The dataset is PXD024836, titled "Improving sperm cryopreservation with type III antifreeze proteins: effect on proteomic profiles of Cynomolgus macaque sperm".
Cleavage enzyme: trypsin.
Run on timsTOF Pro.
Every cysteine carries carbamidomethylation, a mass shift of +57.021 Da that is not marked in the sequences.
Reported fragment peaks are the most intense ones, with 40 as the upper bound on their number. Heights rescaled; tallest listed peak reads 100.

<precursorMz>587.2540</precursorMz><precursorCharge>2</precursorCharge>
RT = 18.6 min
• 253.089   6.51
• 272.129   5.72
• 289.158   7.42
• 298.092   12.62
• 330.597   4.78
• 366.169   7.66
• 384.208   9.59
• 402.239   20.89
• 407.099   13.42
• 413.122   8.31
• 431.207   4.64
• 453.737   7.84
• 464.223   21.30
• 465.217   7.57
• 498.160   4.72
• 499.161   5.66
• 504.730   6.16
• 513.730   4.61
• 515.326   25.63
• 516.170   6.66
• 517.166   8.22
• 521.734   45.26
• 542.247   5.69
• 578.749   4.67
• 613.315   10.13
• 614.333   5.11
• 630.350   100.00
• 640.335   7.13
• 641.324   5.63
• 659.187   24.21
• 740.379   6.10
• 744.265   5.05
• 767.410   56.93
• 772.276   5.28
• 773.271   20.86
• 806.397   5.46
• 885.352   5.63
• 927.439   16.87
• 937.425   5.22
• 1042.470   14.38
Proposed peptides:
1. MDCHDLLNR - almost certain, 99%
Modifications: only the fixed ones
Formula: C46H76N16O16S2
Theoretical neutral mass: 1172.5067 Da
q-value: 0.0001
Annotation:
289.158,y2
402.239,y3
515.326,y4
630.350,y5
767.410,y6
384.208,y6++
927.439,y7
464.223,y7++
1042.470,y8
521.734,y8++
407.099,b3
659.187,b5
772.276,b6
885.352,b7
272.129,y2-NH3
613.315,y5-NH3
578.749,precursor-NH3++
253.089,HD internal
298.092,CH internal
413.122,DCH internal